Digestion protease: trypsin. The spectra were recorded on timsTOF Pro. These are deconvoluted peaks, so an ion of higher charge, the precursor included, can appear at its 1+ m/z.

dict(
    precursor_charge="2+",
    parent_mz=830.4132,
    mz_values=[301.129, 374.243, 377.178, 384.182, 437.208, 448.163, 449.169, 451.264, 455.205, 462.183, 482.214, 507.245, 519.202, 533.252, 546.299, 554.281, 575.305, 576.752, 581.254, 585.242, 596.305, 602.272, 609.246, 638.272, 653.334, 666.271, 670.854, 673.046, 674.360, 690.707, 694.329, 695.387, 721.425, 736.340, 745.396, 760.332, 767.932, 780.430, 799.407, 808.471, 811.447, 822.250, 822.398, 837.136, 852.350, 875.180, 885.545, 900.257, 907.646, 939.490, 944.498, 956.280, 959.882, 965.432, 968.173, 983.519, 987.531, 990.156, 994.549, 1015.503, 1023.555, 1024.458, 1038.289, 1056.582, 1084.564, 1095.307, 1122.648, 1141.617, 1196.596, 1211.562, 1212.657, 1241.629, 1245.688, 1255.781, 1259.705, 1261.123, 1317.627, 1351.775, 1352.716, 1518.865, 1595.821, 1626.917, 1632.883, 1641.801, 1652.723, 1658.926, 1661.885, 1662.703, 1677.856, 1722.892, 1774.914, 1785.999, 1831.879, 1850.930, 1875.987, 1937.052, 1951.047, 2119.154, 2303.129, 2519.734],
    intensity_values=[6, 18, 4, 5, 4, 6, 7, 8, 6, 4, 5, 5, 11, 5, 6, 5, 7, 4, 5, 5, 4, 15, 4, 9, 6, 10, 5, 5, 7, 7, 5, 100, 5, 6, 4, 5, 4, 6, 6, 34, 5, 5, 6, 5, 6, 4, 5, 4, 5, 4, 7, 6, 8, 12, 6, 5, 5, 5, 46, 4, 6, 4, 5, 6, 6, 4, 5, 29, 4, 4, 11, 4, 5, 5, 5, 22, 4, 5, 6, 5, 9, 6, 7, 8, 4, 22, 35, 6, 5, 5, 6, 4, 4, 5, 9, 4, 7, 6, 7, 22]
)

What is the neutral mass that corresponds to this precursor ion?
It comes to 1658.812 Da, via (m/z − 1.00728) × 2.

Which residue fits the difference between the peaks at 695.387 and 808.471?
The interval measures 113.084 and matches leucine or isoleucine (L/I), residue mass 113.084.

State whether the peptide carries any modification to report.
Yes. Mods: oxidation on M4.

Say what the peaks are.
451.264 [y3]; 695.387 [y5]; 808.471 [y6]; 994.549 [y7]; 1141.617 [y8]; 1212.657 [y9]; 301.129 [b3]; 448.163 [b4]; 519.202 [b5]; 666.271 [b6]; 852.350 [b7]; 965.432 [b8]; 1352.716 [y11-64]; 455.205 [b5-64]; 602.272 [b6-64]; 638.272 [a6]; 462.183 [int WGM[Oxidation]A]

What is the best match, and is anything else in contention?
GWGM[Oxidation]AFWIPFIYR
Confidence: almost certain

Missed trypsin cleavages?
No site was missed.

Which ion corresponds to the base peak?
Peak at m/z 695.387, assigned y5: the last 5 residues (PFIYR), charge 1+.

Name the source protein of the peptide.
Processing of 1, ribonuclease P/MRP family, (S. cerevisiae) (Pop1, Q8K205), residues 655 to 667.